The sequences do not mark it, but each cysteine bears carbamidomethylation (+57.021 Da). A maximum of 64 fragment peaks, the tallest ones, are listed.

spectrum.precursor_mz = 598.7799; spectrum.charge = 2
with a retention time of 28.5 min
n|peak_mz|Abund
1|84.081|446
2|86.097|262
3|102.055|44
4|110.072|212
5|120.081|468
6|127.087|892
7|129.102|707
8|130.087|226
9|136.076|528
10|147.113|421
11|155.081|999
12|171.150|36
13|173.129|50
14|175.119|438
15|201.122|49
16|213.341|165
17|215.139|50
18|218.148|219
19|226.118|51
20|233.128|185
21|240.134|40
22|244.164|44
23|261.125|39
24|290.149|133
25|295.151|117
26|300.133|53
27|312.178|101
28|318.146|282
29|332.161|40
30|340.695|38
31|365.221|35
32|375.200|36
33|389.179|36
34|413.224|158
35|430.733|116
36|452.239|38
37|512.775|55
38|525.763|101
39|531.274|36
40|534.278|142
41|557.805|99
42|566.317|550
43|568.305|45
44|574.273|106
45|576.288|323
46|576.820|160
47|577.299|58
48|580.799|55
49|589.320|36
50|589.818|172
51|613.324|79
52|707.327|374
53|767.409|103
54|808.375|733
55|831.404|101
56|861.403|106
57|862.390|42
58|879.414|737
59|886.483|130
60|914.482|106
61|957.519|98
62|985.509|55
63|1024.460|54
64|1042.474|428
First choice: GPYATMYTHR (99%)
Formula: C53H77N15O15S | Error: +0.7 ppm | Bonds covered: 8 of 9 | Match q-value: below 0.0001 | Protein: methylmalonyl-CoA mutase (DPMN_058799, A0A9D4C2V9) | Precursor neutral mass: 1195.545 Da
Fragment matches: 110.072 [imm. H], 127.087 [a2], 136.076 [imm. Y], 155.081 [b2], 175.119 [y1], 233.128 [int PY-CO], 261.125 [int PY], 290.149 [a3], 295.151 [y2-NH3], 300.133 [b3-H2O], 312.178 [y2], 318.146 [b3], 332.161 [int PYA], 389.179 [b4], 413.224 [y3], 576.288 [y4], 707.327 [y5], 808.375 [y6], 861.403 [y7-H2O], 862.390 [y7-NH3], 879.414 [y7], 1024.460 [y8-H2O], 1042.474 [y8]

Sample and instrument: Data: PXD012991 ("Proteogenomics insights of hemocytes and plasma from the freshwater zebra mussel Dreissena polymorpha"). Organism(s): Dreissena polymorpha. Proteins were digested with trypsin. MS/MS acquired on Q Exactive.